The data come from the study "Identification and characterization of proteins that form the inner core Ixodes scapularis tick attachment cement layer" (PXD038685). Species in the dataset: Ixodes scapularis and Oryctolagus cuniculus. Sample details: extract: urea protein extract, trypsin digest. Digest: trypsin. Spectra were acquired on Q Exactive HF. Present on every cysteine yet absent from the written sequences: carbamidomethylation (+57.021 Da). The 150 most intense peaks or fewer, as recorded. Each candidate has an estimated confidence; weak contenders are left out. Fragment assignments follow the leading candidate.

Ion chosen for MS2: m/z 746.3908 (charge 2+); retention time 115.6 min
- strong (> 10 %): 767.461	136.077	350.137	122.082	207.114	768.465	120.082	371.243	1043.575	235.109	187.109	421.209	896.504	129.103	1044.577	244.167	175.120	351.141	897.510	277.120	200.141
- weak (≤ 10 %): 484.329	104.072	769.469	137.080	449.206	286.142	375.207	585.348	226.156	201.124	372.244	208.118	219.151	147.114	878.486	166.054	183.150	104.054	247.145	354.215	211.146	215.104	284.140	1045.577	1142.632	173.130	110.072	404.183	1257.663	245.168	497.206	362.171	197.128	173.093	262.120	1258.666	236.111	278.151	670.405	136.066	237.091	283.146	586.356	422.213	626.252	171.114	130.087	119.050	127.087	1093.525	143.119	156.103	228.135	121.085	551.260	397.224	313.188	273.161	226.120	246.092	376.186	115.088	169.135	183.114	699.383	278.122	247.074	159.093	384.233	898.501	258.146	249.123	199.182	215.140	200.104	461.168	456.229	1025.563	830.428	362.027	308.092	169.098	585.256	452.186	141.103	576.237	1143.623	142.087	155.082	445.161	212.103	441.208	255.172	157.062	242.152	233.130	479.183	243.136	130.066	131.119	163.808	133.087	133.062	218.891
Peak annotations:
  120.082 imm(F)
  121.085 imm(F) isotope
  136.077 imm(Y)
  137.080 imm(Y) isotope
  159.093 imm(W)
  169.135 PV-28 internal
  175.120 y1
  183.150 LP-28 internal
  187.109 DV-28 internal
  197.128 PV internal
  207.114 a2
  208.118 a2 isotope
  211.146 LP internal
  215.104 DV internal
  219.151 VF-28 internal
  235.109 b2
  236.111 b2 isotope
  247.145 VF internal
  249.123 FE-28 internal
  277.120 FE internal
  278.122 FE internal isotope
  284.140 PW internal
  286.142 ADV internal
  350.137 b3
  351.141 b3 isotope
  354.215 y3-17
  362.171 DVF internal
  371.243 y3
  372.244 y3 isotope
  384.233 y6^2
  397.224 PWL internal
  421.209 a4
  422.213 a4 isotope
  449.206 b4
  484.329 y4
  670.405 y5
  767.461 y6
  768.465 y6 isotope
  769.469 y6 2nd isotope
  878.486 y7-18
  896.504 y7
  897.510 y7 isotope
  1025.563 y8-18
  1043.575 y8
  1044.577 y8 isotope
  1045.577 y8 2nd isotope
  1142.632 y9
  1257.663 y10
  1258.666 y10 isotope
Potential peptides:
1) YADVFEPWLPVR, probability 0.99
Modified residues: none; Formula: C73H102N16O18; Share of listed intensity explained: 73%; Cleavages seen: 9 of 11; Protein match: NADH:ubiquinone oxidoreductase, NDUFC2/B14.5B subunit, putative (8026414, B7P949); Order not shown by the fragments: Y1-A2, P10-V11